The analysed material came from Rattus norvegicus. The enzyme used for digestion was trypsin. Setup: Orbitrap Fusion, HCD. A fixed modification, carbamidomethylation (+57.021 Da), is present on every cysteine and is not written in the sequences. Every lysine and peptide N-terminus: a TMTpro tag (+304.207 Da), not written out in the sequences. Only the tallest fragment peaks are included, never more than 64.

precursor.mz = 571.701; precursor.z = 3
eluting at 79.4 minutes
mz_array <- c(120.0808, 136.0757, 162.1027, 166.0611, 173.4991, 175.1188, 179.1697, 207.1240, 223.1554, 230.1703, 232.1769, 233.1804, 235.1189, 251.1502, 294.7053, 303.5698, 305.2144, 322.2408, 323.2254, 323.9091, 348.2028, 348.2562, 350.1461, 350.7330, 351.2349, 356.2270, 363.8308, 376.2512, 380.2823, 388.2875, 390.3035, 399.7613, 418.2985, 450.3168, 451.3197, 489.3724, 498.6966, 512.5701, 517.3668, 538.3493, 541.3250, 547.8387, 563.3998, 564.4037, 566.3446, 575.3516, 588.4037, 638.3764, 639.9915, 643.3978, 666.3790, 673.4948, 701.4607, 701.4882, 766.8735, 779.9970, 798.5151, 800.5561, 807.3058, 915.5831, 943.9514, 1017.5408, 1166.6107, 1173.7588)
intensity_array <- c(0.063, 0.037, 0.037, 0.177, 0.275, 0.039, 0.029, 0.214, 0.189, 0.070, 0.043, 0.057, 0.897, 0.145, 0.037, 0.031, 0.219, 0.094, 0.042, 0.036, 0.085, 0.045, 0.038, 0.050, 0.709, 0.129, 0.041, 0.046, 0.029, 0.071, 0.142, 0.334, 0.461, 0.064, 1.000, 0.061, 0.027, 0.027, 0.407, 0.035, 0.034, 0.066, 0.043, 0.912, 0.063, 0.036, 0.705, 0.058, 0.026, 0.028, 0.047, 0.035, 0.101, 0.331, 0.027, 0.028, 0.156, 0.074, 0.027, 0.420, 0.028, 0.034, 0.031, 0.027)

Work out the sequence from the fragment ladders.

The precursor sits at m/z 571.701 with charge 3+, so the neutral mass is 1712.081 Da.

From the C-terminus, the y series, with water plus one proton (19.018) as its origin:
y1 451.3197: +432.3019 = K(+304.21)
y2 564.4037: +113.0840 = L/I
y3 701.4607: +137.0570 = H
y4 798.5151: +97.0544 = P
Last y ion to MH+: 914.57 = an unresolved gap

The b-ion series, read from the N-terminus, with a start of 1.007 (one proton):
b1 418.2985: +417.2912 = L/I with the terminal +304.21
b2 517.3668: +99.0683 = V
b3 588.4037: +71.0369 = A
b4 701.4882: +113.0845 = L/I
b5 800.5561: +99.0679 = V
b6 915.5831: +115.0270 = D

Assigned peptide LVAIVDPHIK, theoretical mass 1712.085 Da. These steps cannot tell L from I.

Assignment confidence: 0.99
Fragment matches:
m/z 207.1240: internal PH-28
m/z 223.1554: internal HI-28
m/z 235.1189: internal PH
m/z 251.1502: internal HI
m/z 305.2144: intact tag
m/z 348.2028: internal PHI
m/z 350.1461: internal DPH
m/z 351.2349: y3^2
m/z 390.3035: a1
m/z 399.7613: y4^2
m/z 418.2985: b1
m/z 451.3197: y1
m/z 489.3724: a2
m/z 517.3668: b2
m/z 564.4037: y2
m/z 566.3446: b8-18^2
m/z 575.3516: b8^2
m/z 588.4037: b3
m/z 673.4948: a4
m/z 701.4607: y3
m/z 701.4882: b4
m/z 798.5151: y4
m/z 800.5561: b5
m/z 915.5831: b6